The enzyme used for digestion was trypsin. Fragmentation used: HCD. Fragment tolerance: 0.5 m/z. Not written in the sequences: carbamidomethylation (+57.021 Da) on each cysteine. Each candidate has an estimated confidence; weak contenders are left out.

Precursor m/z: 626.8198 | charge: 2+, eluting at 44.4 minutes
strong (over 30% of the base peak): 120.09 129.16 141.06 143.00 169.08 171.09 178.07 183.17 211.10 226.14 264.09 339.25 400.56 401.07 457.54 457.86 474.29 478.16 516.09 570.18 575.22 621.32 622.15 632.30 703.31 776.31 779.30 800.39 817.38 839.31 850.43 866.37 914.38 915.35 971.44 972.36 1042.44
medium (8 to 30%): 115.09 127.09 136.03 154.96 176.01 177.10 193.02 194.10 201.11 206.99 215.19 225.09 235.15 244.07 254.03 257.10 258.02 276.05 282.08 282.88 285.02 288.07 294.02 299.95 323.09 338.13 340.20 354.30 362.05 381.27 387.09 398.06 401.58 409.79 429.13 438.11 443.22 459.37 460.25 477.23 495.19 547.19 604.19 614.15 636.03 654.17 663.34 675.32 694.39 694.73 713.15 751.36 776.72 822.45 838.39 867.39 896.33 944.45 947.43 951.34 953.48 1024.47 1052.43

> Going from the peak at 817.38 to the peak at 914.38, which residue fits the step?
A residue mass of 97.05, that of proline (P), matches the observed gap of 97.00.

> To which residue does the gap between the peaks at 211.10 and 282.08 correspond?
The spacing of 70.98 matches alanine (A), whose residue mass is 71.04.

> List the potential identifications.
LPAGPPVSGHFSS (99%)

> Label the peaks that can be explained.
y9 (914.38), b2 (211.10), y10 (971.44), y8 (817.38), y11 (1042.44), a2 (183.17), Imm-F (120.09), y6 (621.32), y10 13C (972.36), y9 13C (915.35), b4 (339.25), y9²⁺ (457.86), y12²⁺ (570.18), b7 (632.30), b3 (282.08), y4 (477.23), y10-H2O (953.48), y2 (193.02), y11-H2O (1024.47)